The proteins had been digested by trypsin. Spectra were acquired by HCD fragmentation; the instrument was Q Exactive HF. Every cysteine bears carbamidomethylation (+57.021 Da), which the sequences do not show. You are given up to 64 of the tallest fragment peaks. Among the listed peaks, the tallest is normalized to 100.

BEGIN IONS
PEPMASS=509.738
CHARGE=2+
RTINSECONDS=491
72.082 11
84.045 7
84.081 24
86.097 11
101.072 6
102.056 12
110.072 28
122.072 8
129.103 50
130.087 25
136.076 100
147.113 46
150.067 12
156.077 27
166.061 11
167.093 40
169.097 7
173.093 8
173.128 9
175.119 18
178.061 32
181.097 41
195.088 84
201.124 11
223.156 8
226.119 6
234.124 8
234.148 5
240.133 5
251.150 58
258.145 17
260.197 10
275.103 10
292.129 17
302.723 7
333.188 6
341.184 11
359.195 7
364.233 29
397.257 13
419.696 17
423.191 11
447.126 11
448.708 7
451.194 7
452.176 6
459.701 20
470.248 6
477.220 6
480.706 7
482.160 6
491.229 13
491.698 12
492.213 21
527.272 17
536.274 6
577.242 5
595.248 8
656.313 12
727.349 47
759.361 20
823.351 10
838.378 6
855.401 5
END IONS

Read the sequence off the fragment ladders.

The precursor sits at m/z 509.738 with charge 2+, so the neutral mass is 1017.461 Da.

The y-ion series, read from the C-terminus, with a start of 19.018 (water plus a proton):
y1 175.119: +156.101 = R
y3 333.188: +158.069 = a gap that could be A + S, or G + T
y4 470.248: +137.060 = H
y5 527.272: +57.024 = G
y6 656.313: +129.041 = E
y7 727.349: +71.036 = A
y8 855.401: +128.052 = Q
Remaining mass between the last y ion and MH+: 163.07 = Y

In the b series, reading runs from the N-terminus and begins at a proton (1.007):
b2 292.129: +291.122 = a gap that could be Q + Y
b4 492.213: +200.084 = a gap that could be A + E

These singly charged ions give only part of the sequence: YQAEGH<gap 158.069>R.

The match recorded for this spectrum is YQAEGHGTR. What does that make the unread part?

158.069 Da is GT, whose residues add up to 158.069.
The whole peptide comes to 1017.463 Da, against 1017.461 measured.

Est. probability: 0.99
Assigned peaks: 175.119 (y1), 333.188 (y3), 470.248 (y4), 527.272 (y5), 656.313 (y6), 727.349 (y7), 855.401 (y8), 292.129 (b2), 492.213 (b4), 838.378 (y8-NH3), 419.696 (y8-NH3++), 275.103 (b2-NH3), 84.045 (immonium E-H2O), 101.072 (immonium Q), 102.056 (immonium E), 110.072 (immonium H), 136.076 (immonium Y)